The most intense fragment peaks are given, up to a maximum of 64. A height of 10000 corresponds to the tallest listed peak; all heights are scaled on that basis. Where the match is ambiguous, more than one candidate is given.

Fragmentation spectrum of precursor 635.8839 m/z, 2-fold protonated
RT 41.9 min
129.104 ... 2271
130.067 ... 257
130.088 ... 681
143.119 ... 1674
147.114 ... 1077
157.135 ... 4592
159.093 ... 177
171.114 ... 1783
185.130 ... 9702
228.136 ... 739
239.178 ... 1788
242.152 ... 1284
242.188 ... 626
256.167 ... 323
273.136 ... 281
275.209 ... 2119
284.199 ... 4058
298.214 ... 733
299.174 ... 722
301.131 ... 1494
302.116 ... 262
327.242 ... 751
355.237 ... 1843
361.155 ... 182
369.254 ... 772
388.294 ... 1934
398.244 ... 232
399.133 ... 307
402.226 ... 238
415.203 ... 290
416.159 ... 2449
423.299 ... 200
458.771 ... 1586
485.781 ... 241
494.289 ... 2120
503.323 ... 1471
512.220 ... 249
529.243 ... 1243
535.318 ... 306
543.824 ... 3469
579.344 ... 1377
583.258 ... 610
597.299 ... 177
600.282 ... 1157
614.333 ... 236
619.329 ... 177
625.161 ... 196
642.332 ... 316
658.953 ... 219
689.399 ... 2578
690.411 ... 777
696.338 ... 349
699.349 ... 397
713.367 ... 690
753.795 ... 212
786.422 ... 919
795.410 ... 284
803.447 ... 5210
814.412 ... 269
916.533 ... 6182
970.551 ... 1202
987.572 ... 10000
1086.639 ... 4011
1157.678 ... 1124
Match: LAVALNWDIKK (0.99)
Formula: C60H99N15O15 | Monoisotopic mass: 1269.7445 Da | Intensity explained: 88% | Protein: DNA fragmentation factor subunit alpha (DFFA, O00273) | Protein positions: 271-281 | Species: Homo sapiens | Measured neutral mass: 1269.753 Da | Order not shown by the fragments: none
Fragment matches:
129.104 ... 2271 y1-H2O+
130.067 ... 257 ?
130.088 ... 681 y1-NH3+
143.119 ... 1674 int. AV-CO
147.114 ... 1077 y1+
157.135 ... 4592 a2+
159.093 ... 177 Imm-W
171.114 ... 1783 int. AV
185.130 ... 9702 b2+
228.136 ... 739 int. LN
239.178 ... 1788 ?
242.152 ... 1284 int. AVA
242.188 ... 626 int. IK
256.167 ... 323 ?
273.136 ... 281 int. NW-CO
275.209 ... 2119 y2+
284.199 ... 4058 b3+
298.214 ... 733 ?
299.174 ... 722 int. ALN
301.131 ... 1494 int. NW
302.116 ... 262 int. WD
327.242 ... 751 a4+
355.237 ... 1843 b4+
361.155 ... 182 ?
369.254 ... 772 ?
388.294 ... 1934 y3+
398.244 ... 232 int. VALN
399.133 ... 307 ?
402.226 ... 238 y6++
415.203 ... 290 int. WDI
416.159 ... 2449 int. NWD
423.299 ... 200 ?
458.771 ... 1586 y7++
485.781 ... 241 ?
494.289 ... 2120 y8++
503.323 ... 1471 y4+
512.220 ... 249 ?
529.243 ... 1243 int. LNWD
535.318 ... 306 ?
543.824 ... 3469 y9++
579.344 ... 1377 y10++
583.258 ... 610 ?
597.299 ... 177 ?
600.282 ... 1157 ?
614.333 ... 236 ?
619.329 ... 177 ?
625.161 ... 196 ?
642.332 ... 316 ?
658.953 ... 219 ?
689.399 ... 2578 y5+
690.411 ... 777 ?
696.338 ... 349 ?
699.349 ... 397 ?
713.367 ... 690 ?
753.795 ... 212 ?
786.422 ... 919 y6-NH3+
795.410 ... 284 ?
803.447 ... 5210 y6+
814.412 ... 269 ?
916.533 ... 6182 y7+
970.551 ... 1202 y8-NH3+
987.572 ... 10000 y8+
1086.639 ... 4011 y9+
1157.678 ... 1124 y10+

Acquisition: The biological material was derived from Homo sapiens. Fragmentation was done with HCD.